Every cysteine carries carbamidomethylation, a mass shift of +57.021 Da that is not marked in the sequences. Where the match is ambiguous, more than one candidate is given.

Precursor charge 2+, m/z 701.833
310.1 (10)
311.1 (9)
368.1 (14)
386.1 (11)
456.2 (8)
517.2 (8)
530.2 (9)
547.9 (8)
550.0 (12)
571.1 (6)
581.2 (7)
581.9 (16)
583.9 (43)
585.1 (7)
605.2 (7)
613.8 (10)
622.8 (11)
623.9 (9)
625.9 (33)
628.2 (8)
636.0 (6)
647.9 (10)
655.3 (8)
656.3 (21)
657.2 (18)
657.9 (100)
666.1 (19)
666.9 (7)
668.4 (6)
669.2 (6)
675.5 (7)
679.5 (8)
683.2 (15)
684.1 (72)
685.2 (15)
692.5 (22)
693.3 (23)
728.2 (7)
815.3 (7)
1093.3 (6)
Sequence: ASSNNNSFSAIYK, 0.99
Modifications: none | Chemical formula: C60H91N17O22 | Theoretical neutral mass: 1401.6525 Da | Cleavages seen: 5 of 12 | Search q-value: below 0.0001 | From protein: Prophage integrase IntS (intS, P37326) | Position in protein: 86-98 | Precursor neutral mass: 1401.651 Da
Fragment ions:
310.1 (10) y2
311.1 (9) ?
368.1 (14) ?
386.1 (11) ?
456.2 (8) b5-H2O
517.2 (8) ?
530.2 (9) ?
547.9 (8) ?
550.0 (12) ?
571.1 (6) b6-NH3
581.2 (7) y5
581.9 (16) ?
583.9 (43) ?
585.1 (7) ?
605.2 (7) ?
613.8 (10) ?
622.8 (11) y11 2+
623.9 (9) ?
625.9 (33) ?
628.2 (8) ?
636.0 (6) ?
647.9 (10) ?
655.3 (8) ?
656.3 (21) ?
657.2 (18) ?
657.9 (100) ?
666.1 (19) ?
666.9 (7) ?
668.4 (6) ?
669.2 (6) ?
675.5 (7) b7
679.5 (8) ?
683.2 (15) ?
684.1 (72) ?
685.2 (15) ?
692.5 (22) ?
693.3 (23) ?
728.2 (7) y6
815.3 (7) y7
1093.3 (6) b11

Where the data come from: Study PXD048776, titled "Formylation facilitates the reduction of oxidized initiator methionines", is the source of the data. The sample derives from Escherichia coli. Conditions of this sample: method: C18 nanoLC, Orbitrap Fusion Lumos, positive mode, DDA CID. Digest: trypsin. Acquired with CID fragmentation. Fragments were measured at unit resolution, so match them within 0.5 m/z.